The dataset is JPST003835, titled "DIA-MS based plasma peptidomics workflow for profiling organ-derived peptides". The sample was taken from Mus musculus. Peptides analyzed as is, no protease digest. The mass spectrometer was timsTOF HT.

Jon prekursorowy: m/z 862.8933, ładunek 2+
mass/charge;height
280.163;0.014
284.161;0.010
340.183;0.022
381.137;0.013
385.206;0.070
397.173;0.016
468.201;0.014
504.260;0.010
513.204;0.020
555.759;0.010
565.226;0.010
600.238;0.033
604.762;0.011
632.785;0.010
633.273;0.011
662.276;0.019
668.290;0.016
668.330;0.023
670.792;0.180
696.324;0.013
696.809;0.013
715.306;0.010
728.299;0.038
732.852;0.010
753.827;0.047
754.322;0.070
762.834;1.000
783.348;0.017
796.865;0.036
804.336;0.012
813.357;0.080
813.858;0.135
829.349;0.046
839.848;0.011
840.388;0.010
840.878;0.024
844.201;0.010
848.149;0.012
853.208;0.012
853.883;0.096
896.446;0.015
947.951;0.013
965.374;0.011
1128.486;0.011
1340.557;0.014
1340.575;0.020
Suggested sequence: VTPSPDADLTQSHDAGN 0.99
Mods: none
Calculated monoisotopic mass: 1723.7649 Da
Mass error: +4.1 ppm
Matched intensity: 86%
Cleavages seen: 11 of 16
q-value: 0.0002
Protein match: Golgin subfamily A member 2 (Golga2, Q921M4)
Location: 91-107
Precursor neutral mass: 1723.772 Da
Order not shown by the fragments: P3-S4, P5-D6, H13-G16
What each peak is: [(280.163, "b_3-H2O+"), (385.206, "b_4+"), (397.173, "internal PSPD"), (513.204, "y_5+"), (600.238, "y_6+"), (662.276, "y_13-NH3++"), (668.330, "b_7+"), (670.792, "y_13++"), (728.299, "y_7+"), (753.827, "y_15-H2O++"), (754.322, "y_15-NH3++"), (762.834, "y_15++"), (783.348, "b_8+"), (796.865, "b_16++"), (813.357, "y_16++"), (813.858, "y_16++ M+1"), (829.349, "y_8+"), (853.883, "p-H2O++"), (896.446, "b_9+"), (1128.486, "y_11+"), (1340.575, "y_13+")]